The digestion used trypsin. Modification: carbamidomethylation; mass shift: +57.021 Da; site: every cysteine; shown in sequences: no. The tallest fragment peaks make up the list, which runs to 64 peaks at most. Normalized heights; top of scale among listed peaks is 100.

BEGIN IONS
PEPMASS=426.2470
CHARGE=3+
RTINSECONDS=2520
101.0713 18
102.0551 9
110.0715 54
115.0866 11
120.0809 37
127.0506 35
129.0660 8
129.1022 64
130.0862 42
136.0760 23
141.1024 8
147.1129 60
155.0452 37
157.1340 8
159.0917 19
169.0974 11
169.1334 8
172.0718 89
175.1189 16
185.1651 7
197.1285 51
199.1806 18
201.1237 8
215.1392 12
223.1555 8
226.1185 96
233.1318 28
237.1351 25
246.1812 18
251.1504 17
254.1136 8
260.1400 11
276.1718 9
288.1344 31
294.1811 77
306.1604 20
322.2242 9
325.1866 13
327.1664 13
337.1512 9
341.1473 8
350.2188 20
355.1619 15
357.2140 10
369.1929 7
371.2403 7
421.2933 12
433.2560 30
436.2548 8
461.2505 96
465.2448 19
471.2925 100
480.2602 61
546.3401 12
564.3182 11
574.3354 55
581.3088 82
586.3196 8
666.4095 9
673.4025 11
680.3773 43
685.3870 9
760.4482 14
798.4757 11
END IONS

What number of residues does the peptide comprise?
Its length is 11 residues.

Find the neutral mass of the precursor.
1275.719 Da, which is the difference m/z − 1.00728 multiplied by 3.

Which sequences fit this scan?
1) ELVHLVDPQVK	very high, 99%

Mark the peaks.
147.11 is y1, 246.18 is y2, 471.29 is y4, 586.32 is y5, 685.39 is y6, 798.48 is y7, 129.10 is y1-H2O, 130.09 is y1-NH3, 357.21 is y3-NH3, 461.25 is b4-H2O, 673.40 is b6-H2O, 102.06 is a1, 215.14 is a2, 325.19 is internal PQV, 341.15 is internal DPQ, 350.22 is internal LVH, 465.24 is internal HLVD, 101.07 is immonium Q, 110.07 is immonium H

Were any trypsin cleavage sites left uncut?
Missed sites: 0.

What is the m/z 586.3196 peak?
m/z 586.3196 represents y5, namely the last 5 residues (DPQVK), charge 1+.

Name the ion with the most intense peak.
The ion y4 gives the peak at m/z 471.2925; it corresponds to the last 4 residues (PQVK), charge 1+.

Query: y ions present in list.
y1, y2, y4, y5, y6 and y7.